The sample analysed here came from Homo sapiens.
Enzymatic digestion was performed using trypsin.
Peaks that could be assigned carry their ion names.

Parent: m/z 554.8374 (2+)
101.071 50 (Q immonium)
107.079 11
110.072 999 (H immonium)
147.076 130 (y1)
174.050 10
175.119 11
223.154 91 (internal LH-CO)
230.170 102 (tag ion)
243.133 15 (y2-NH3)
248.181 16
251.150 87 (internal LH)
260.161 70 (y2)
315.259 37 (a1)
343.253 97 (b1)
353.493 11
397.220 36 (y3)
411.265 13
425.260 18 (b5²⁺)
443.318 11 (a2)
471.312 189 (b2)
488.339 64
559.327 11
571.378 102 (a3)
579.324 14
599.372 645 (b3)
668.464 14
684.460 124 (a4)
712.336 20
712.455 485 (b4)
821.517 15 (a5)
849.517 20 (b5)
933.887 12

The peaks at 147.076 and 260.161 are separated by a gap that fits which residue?
gap=113.085; residue=leucine or isoleucine (L/I); residue mass=113.084

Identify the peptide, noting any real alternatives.
(+229.16)-LQQLHLQ
Conf.: 98%

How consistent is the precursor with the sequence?
Referenced to the computed m/z of 554.8374, the error is -0.1 ppm.

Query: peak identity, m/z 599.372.
Ion: b3. m/z: 599.372. Corresponds to the first 3 residues (LQQ), charge 1+.

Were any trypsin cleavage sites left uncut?
Missed sites: 0.